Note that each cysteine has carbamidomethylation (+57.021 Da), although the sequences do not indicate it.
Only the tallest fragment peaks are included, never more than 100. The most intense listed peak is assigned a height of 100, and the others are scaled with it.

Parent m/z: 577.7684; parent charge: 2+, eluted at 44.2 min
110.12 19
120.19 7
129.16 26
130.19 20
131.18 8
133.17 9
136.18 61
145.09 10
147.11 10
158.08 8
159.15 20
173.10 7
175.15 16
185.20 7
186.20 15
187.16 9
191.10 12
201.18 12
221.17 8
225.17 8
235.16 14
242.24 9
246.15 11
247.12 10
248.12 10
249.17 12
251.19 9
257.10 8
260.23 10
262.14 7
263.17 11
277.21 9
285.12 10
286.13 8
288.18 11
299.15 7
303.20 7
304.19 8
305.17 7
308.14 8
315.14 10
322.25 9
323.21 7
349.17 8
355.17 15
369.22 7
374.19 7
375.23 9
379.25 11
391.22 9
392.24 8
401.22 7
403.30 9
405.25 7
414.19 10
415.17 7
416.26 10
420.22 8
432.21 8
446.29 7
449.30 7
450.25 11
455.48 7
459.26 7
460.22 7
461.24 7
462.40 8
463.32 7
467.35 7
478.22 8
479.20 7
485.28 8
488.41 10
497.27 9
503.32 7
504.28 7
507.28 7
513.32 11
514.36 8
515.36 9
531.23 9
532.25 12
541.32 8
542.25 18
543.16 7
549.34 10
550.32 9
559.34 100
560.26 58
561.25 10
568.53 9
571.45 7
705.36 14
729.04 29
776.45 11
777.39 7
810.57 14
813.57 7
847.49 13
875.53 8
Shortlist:
1. SGYAAYYGFR (0.90)
Calculated mass: 1153.5193 Da
Precursor mass error: +2.6 ppm
Share of listed intensity explained: 19%
Species: Trypanosoma brucei
Precursor neutral mass: 1153.522 Da
Residues the ladder does not order: S1-G2, Y7-G8
Labelled peaks: y1 +R (175.15), y2 +F (322.25), y4 +YG (542.25), y5 +Y (705.36), y6 +A (776.45), y7 +A (847.49), b2 +SG (145.09), b3 +Y (308.14), b5 +AA (450.25), y2-H2O (304.19), b5-H2O (432.21), b4 or y3 (379.25), Imm-F (120.19), Imm-Y (136.18), y4 iso1 (543.16), y6 iso1 (777.39)

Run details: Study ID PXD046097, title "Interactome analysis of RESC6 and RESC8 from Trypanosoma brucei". The sample was sourced from Trypanosoma brucei. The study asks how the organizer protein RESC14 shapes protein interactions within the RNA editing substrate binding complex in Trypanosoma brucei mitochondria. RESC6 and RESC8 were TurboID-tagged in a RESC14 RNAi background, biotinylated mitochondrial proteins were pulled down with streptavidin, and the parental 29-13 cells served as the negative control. Sample details: strain: procyclic form 29-13; material: mitochondrial extract; extract: streptavidin pulldown of biotinylated proteins; genotype: RESC6-TurboID, RESC14 RNAi. Digestion: trypsin. Data were collected with HCD fragmentation on Orbitrap Fusion Lumos. MS2 resolution: low (0.5 m/z tolerance).